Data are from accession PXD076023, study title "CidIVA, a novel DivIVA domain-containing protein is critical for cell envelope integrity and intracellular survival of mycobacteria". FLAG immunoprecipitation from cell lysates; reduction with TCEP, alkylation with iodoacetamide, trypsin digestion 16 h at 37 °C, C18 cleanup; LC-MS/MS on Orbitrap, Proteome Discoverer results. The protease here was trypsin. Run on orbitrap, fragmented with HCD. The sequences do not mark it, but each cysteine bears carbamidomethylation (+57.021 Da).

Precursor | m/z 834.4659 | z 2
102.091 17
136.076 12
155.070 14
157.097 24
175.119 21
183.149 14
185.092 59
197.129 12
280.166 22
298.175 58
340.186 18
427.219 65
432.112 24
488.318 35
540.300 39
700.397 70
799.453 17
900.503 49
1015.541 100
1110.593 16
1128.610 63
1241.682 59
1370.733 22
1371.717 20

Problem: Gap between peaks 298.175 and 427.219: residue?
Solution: Spacing 129.044 -> glutamate (E), residue mass 129.043.

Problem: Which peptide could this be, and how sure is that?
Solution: SPLELLDTVPDSLLR, 0.99

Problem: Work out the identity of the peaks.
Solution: 175.119 is y(1); 488.318 is y(4); 700.397 is y(6); 799.453 is y(7); 900.503 is y(8); 1015.541 is y(9); 1128.610 is y(10); 1370.733 is y(12); 185.092 is b(2); 298.175 is b(3); 427.219 is b(4); 540.300 is b(5); 280.166 is b(3)-H2O; 157.097 is a(2); 197.129 is internal-VP; 340.186 is internal-PLE

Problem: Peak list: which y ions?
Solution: y1, y4, y6, y7, y8, y9, y10 and y12.

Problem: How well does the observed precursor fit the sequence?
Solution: The theoretical m/z is 834.4644, which gives an error of +1.9 ppm.